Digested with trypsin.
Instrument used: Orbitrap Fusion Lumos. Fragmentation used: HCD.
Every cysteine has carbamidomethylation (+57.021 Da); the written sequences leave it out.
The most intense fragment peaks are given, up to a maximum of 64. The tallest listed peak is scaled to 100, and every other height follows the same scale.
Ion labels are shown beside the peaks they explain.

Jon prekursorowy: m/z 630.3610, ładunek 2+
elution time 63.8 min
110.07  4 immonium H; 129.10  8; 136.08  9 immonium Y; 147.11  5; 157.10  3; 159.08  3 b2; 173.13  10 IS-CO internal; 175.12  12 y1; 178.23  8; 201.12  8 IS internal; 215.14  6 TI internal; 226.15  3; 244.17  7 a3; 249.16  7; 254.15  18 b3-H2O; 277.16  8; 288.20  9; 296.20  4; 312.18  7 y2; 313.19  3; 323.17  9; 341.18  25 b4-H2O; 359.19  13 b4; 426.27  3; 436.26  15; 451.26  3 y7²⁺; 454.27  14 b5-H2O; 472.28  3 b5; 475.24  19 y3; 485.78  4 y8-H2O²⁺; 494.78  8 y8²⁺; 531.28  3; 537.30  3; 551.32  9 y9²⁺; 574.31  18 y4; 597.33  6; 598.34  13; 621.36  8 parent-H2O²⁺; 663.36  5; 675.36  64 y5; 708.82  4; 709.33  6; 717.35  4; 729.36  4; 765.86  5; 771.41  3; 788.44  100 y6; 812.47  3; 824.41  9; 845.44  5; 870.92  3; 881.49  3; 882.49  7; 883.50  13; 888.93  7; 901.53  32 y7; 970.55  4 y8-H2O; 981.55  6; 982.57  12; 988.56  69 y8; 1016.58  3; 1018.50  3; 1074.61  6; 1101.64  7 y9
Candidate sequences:
#1 GTISILTVYHR (confidence 99%)
Explained intensity: 69%
Neutral mass: 1258.707 Da